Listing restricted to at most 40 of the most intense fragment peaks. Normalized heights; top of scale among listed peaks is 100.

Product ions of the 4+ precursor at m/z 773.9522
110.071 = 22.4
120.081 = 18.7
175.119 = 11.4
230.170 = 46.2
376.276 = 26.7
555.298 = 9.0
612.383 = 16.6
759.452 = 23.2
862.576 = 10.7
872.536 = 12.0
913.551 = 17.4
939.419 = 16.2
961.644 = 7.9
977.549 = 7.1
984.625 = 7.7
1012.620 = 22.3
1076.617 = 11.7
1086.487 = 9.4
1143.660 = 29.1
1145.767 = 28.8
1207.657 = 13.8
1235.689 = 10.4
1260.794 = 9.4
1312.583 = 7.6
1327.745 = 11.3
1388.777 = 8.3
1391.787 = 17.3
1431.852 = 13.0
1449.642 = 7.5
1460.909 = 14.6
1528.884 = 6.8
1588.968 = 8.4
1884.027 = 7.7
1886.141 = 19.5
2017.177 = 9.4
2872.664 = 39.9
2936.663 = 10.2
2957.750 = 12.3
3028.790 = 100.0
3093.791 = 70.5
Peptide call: [+229.1629]-M[+15.9949]NK[+229.1629]EVMPSIQSLDALVK[+229.1629]EK[+229.1629]
Match probability: 99%
Modified residues: a TMT 6/10/11-plex tag on the N-terminus, oxidation on M1, a TMT 6/10/11-plex tag on K3, a TMT 6/10/11-plex tag on K17 and a TMT 6/10/11-plex tag on K19
Formula: C125[13C]16H242N28[15N]4O39S2
Precursor mass error: +0.0 ppm
Bond coverage: 10 of 18
From protein: Gastrokine-1 (GKN1, Q9NS71)
Location: 86-104
Neutral mass: 3091.780 Da
Order taken from the database: M1-E4, P7-I9, S11-L12, A14-L15, K17-E18
Peak annotations: 230.170 = whole tag, 376.276 = y1, 862.576 = y3, 913.551 = b4-CH4SO, 961.644 = y4, 977.549 = b4, 1012.620 = b5-CH4SO, 1076.617 = b5, 1143.660 = b6-CH4SO, 1145.767 = y6, 1207.657 = b6, 1260.794 = y7, 1327.745 = b8-CH4SO, 1460.909 = y9, 1588.968 = y10, 1884.027 = b13-CH4SO, 1886.141 = y13, 2017.177 = y14

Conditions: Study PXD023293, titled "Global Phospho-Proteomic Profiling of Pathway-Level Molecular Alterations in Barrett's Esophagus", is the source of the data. The sample derives from Homo sapiens. Experimental condition: material: esophageal biopsy; multiplexed: Barrett's esophagus, paired adjacent normal and non-Barrett's control biopsies. The proteins underwent trypsin digestion. These spectra were measured on Q Exactive HF-X. Peaks come from MaxQuant's processed lists, in which most multiply charged fragments are given as 1+.